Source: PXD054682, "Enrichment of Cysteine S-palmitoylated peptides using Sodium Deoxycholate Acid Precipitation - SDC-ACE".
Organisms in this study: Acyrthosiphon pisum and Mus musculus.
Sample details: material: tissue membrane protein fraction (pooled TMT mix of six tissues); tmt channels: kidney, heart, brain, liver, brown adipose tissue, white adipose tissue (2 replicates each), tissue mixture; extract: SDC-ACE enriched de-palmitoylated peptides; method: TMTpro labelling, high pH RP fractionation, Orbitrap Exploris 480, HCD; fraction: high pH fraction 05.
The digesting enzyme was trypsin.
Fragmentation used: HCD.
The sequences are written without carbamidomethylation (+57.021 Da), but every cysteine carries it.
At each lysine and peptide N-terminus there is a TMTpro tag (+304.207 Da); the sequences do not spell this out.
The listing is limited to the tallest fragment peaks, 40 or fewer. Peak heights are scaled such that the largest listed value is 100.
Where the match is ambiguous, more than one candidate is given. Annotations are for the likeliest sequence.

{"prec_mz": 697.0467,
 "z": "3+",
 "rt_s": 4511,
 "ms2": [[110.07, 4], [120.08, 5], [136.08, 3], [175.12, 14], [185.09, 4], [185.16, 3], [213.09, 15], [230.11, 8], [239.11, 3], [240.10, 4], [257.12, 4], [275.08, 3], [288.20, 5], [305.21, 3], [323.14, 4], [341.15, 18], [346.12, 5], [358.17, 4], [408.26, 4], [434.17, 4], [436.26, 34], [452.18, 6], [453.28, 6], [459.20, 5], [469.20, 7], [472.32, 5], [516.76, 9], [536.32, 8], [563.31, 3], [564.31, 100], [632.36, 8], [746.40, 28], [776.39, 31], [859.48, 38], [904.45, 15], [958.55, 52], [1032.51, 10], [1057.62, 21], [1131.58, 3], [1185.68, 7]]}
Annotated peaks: 175.12 y1; 288.20 y2; 472.32 y4; 632.36 y5; 746.40 y6; 859.48 y7; 958.55 y8; 1057.62 y9; 1185.68 y10; 436.26 b1; 564.31 b2; 776.39 b4; 904.45 b5; 1032.51 b6; 1131.58 b7; 408.26 a1; 536.32 a2; 185.09 internal PD-CO; 213.09 internal PD; 257.12 internal QQ; 275.08 internal NC; 341.15 internal QPD; 346.12 internal NCA; 459.20 internal INCA; 469.20 internal QPDQ; 305.21 tag ion
Rank 1: MQPDQQVVINCAIIR
Assignment confidence: confident
Mods: only the fixed ones | Formula: C83[13C]7H154N24[15N]2O26S2 | Calculated mass: 2088.1145 Da | Backbone bonds with an ion: 12 of 14 | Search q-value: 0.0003 | Protein's organism: Mus musculus | Precursor neutral mass: 2088.118 Da | Order not fixed by the main ion series: P3-D4, A12-I13